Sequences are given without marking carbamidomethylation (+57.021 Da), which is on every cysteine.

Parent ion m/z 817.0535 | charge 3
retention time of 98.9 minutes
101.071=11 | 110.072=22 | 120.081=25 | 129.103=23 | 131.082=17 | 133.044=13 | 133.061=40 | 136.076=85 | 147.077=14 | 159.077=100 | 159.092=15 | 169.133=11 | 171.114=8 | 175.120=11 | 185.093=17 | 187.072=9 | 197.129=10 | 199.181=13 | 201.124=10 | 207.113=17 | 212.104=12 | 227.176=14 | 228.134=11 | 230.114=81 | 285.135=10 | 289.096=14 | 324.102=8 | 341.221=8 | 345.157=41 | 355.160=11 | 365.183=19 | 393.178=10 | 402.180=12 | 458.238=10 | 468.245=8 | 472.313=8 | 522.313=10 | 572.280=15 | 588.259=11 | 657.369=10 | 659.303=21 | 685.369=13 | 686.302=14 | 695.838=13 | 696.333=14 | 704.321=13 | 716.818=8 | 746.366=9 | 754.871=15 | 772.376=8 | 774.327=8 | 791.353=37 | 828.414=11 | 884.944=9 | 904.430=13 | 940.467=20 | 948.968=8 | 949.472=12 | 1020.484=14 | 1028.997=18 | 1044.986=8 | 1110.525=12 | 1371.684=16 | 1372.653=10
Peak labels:
* 133.061 = y1+ +N
* 704.321 = y7+
* 791.353 = y8+ +S
* 904.430 = y9+ +I
* 1371.684 = y13+
* 754.871 = y14++ +H
* 828.414 = y15++ +F
* 884.944 = y16++ +L
* 948.968 = y17++ +Q
* 1028.997 = y18++ +C
* 1110.525 = y19++ +Y
* 159.077 = b2+ +TG
* 230.114 = b3+ +A
* 393.178 = b4+ +Y
* 588.259 = b10++
* 716.818 = b12++ +EQ
* 187.072 = y2-NH3+
* 686.302 = y7-H2O+
* 774.327 = y8-NH3+
* 746.366 = y14-NH3++
* 940.467 = y17-NH3++
* 1020.484 = y18-NH3++
* 212.104 = b3-H2O+
* 131.082 = a2+
* 365.183 = a4+
* 199.181 = internal LI-CO
* 201.124 = internal IS
* 227.176 = internal LI
* 285.135 = internal FH
* 289.096 = internal CQ
* 324.102 = internal YC
* 355.160 = internal PEQ
* 402.180 = internal CQL
* 468.245 = internal PEQL
* 101.071 = imm Q
* 110.072 = imm H
* 120.081 = imm F
* 133.044 = imm C(cam)
* 136.076 = imm Y
* 949.472 = y17++ M+1
Putative IDs:
* TGAYCQLFHPEQLISGKEDAAN [high]
Mods: only the fixed ones; Formula: C106H161N29O36S; Calculated mass: 2448.1380 Da; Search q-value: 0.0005; Source protein: Tubulin alpha chain (AXG93_2953s1050, A0A176WM50); Residues: 71-92; Organism: Marchantia polymorpha; Precursor neutral mass: 2448.139 Da; Specificity: one end was not made by the enzyme; Residues whose order the peaks leave open: T1-G2, E11-Q12, G16-A21

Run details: Sample source (organism): Marchantia polymorpha. Digestion was done with trypsin. These are HCD spectra acquired on Q Exactive.